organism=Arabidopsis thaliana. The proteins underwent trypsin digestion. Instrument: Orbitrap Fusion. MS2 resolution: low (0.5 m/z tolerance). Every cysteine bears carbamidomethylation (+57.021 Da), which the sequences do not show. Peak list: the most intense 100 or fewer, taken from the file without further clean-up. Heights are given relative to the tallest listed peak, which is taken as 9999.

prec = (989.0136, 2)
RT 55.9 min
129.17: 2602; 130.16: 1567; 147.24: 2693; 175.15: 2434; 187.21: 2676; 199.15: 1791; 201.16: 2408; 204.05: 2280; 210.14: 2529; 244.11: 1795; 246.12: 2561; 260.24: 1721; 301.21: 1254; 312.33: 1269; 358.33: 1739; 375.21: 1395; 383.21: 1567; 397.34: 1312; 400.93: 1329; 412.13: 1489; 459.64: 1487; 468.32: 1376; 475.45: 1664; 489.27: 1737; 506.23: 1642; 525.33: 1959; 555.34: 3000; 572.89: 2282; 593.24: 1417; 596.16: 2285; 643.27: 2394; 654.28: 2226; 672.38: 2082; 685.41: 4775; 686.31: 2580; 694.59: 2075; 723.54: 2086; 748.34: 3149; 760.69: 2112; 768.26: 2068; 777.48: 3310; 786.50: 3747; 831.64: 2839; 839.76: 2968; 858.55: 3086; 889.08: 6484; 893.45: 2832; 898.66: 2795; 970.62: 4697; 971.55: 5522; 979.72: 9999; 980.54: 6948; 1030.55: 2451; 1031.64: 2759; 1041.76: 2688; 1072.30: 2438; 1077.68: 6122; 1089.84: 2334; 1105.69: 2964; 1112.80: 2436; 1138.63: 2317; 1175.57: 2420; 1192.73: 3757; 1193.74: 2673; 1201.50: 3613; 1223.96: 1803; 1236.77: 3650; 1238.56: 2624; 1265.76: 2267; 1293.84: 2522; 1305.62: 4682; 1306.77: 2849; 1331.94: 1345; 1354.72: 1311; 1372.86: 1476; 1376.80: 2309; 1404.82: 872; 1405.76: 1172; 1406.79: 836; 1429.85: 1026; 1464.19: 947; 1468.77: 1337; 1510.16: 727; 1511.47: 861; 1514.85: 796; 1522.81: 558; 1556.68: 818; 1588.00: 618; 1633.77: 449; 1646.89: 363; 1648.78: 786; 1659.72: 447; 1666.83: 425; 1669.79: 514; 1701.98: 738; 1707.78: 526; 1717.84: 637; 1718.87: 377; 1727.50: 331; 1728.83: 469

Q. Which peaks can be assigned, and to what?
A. y1 +K (147.24), y2 +L (260.24), y7 (685.41), y8 +T (786.50), y10 +YK (1077.68), y11 +D (1192.73), y12 +L (1305.62), y13 +V (1404.82), y15 +DE (1648.78), y17^2+ +GA (889.08), b2 +SL (201.16), b7 (672.38), b16 (1646.89), b17 +A (1717.84), y1-H2O (129.17), y16-H2O (1701.98), b6-H2O (555.34), b7-H2O (654.28), a4 (301.21), prec-H2O^2+ (979.72), y7 13C (686.31), y11 13C (1193.74), y12 13C (1306.77), b17 13C (1718.87)

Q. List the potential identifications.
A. SLGADEVLDYKTPEGAALK (confidence 0.99)

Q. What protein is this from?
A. Chloroplast envelope quinone oxidoreductase homolog (CEQORH, Q9SV68), residues 197 to 215; number of other genes with the same peptide: 3.

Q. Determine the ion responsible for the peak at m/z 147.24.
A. For m/z 147.24, the assignment is y1: the last residue (K), charge 1+.